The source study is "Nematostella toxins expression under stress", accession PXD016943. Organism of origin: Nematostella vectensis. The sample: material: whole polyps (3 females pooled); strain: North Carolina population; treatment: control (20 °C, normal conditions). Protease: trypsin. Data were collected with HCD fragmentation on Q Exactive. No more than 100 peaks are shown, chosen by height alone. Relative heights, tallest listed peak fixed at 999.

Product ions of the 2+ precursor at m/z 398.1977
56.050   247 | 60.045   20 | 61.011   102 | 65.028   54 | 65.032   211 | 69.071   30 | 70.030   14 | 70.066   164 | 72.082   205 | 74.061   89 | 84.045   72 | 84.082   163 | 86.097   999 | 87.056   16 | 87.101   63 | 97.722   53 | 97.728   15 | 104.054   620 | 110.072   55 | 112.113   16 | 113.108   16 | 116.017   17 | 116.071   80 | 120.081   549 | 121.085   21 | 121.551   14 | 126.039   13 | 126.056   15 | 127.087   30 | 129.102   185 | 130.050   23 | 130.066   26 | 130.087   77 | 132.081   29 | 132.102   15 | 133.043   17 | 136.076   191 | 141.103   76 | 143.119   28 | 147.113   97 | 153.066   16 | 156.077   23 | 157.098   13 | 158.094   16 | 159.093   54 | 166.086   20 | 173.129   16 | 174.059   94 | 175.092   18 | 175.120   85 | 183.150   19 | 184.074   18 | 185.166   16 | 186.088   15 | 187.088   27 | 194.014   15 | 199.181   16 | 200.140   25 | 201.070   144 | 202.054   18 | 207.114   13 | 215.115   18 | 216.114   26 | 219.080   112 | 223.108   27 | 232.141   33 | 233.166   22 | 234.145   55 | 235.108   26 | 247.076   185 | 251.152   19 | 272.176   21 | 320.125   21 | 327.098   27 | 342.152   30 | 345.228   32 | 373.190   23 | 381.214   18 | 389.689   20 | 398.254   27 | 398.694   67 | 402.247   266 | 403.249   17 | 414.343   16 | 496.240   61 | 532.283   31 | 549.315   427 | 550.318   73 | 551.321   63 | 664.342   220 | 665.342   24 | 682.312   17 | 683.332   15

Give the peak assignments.
y1 = 175.120 | y2 = 232.141 | y3 = 345.228 | y4 = 402.247 | y5 = 549.315 | y6 = 664.342 | b2 = 247.076 | y1-NH3 = 158.094 | y2-NH3 = 215.115 | y5-NH3 = 532.283 | a2 = 219.080 | int. DFG = 320.125 | immonium L/I = 86.097 | immonium M = 104.054 | immonium F = 120.081 | immonium L/I isotope = 87.101 | immonium F isotope = 121.085 | y4 isotope = 403.249 | y5 isotope = 550.318 | y6 isotope = 665.342

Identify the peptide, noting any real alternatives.
1. MDFGLGR - secure

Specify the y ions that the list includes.
y1, y2, y3, y4, y5 and y6.

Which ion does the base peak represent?
At m/z 86.097: immonium L/I, corresponding to the immonium ion of leucine or isoleucine.

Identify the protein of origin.
Very long-chain specific acyl-CoA dehydrogenase, mitochondrial (NEMVEDRAFT_v1g226991, A7SA87), residues 428 to 434.